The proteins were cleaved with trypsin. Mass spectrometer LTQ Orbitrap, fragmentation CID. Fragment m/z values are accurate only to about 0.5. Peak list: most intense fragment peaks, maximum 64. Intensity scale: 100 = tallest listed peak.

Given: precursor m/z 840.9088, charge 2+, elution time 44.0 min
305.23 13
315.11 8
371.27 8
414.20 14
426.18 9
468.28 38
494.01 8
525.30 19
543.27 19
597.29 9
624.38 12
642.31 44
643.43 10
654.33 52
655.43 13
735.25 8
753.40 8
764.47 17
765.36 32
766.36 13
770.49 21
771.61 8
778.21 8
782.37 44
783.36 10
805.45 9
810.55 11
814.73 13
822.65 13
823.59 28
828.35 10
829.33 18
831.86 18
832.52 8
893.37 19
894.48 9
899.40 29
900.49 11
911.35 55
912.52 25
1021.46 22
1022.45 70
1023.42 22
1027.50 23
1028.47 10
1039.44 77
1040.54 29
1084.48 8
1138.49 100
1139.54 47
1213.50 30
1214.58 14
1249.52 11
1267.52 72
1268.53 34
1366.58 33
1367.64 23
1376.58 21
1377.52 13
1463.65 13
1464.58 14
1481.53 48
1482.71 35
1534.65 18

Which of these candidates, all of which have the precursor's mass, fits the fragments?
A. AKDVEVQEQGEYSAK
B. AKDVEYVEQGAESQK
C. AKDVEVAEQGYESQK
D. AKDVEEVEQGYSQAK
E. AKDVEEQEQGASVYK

Option: A; peptide: AKDVEVQEQGEYSAK. Matching the b and y ions to the spectrum gives 24 for A, 9 for B, 13 for C, 14 for D and 10 for E.

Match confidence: 0.99
Annotated peaks:
- 305.23: y_3
- 468.28: y_4
- 597.29: y_5
- 654.33: y_6
- 782.37: y_7
- 911.35: y_8
- 1039.44: y_9
- 1138.49: y_10
- 1267.52: y_11
- 1366.58: y_12
- 1481.53: y_13
- 805.45: y_14^2+
- 315.11: b_3
- 414.20: b_4
- 543.27: b_5
- 642.31: b_6
- 770.49: b_7
- 899.40: b_8
- 1027.50: b_9
- 1084.48: b_10
- 1213.50: b_11
- 1376.58: b_12
- 1463.65: b_13
- 1534.65: b_14
- 893.37: y_8-H2O
- 1021.46: y_9-H2O
- 1022.45: y_9-NH3
- 1249.52: y_11-H2O
- 1464.58: y_13-NH3
- 525.30: b_5-H2O
- 624.38: b_6-H2O
- 753.40: b_7-NH3
- 831.86: p-H2O^2+
- 643.43: b_6 13C
- 655.43: y_6 13C
- 771.61: b_7 13C
- 783.36: y_7 13C
- 894.48: y_8-H2O 13C
- 900.49: b_8 13C
- 912.52: y_8 13C
- 1023.42: y_9-NH3 13C
- 1028.47: b_9 13C
- 1040.54: y_9 13C
- 1139.54: y_10 13C
- 1214.58: b_11 13C
- 1268.53: y_11 13C
- 1367.64: y_12 13C
- 1377.52: b_12 13C
- 1482.71: y_13 13C